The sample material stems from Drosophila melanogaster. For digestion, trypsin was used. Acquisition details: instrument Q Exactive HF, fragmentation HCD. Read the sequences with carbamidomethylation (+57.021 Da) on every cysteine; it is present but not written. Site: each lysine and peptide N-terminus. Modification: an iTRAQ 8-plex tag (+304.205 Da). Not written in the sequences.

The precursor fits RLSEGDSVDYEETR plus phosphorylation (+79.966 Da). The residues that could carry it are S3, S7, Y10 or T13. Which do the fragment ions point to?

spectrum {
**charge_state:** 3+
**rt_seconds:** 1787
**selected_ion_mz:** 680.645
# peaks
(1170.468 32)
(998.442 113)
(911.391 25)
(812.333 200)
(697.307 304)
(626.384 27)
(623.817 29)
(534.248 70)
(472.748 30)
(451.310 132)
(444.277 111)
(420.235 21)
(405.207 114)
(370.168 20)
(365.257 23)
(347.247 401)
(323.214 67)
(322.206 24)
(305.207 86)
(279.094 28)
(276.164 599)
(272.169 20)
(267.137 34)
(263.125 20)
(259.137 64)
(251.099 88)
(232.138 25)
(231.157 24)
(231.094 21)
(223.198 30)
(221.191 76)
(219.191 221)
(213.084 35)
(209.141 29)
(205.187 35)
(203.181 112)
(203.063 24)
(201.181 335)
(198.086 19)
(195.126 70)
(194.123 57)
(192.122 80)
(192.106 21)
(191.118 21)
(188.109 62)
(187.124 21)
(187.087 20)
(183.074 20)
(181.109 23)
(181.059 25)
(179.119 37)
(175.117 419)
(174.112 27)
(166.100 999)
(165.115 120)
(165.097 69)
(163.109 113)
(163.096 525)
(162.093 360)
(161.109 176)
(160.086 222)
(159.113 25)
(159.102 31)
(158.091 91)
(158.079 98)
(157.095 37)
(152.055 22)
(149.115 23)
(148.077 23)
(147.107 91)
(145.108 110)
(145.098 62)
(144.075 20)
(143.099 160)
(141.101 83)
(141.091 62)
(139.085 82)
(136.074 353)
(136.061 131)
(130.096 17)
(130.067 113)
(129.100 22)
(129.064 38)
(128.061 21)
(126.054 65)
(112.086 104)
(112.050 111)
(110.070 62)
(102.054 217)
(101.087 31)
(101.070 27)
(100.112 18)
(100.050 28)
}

S3 accounts for y8 at 998.442 and y10 at 1170.468, which S7 cannot do. ion(s): y5 at 697.307, y6 at 812.333 and y8 at 998.442 | fits: S3 | does not fit: Y10. With the modification on S3 there is a fit to y2 at 276.164, y5 at 697.307 and y6 at 812.333; with it on T13 there is not. The peptide is RLS(ph)EGDSVDYEETR; the site is S3.

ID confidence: confident, 98%
Fragment annotation:
- 102.054: E immonium
- 112.086: R-17 immonium
- 136.074: Y immonium
- 158.091: y1-17
- 175.117: y1
- 231.157: b1^2
- 259.137: y2-17
- 276.164: y2
- 305.207: cleaved tag
- 322.206: b3-98^2
- 405.207: y3
- 472.748: b6-98^2
- 534.248: y4
- 697.307: y5
- 812.333: y6
- 911.391: y7
- 998.442: y8
- 1170.468: y10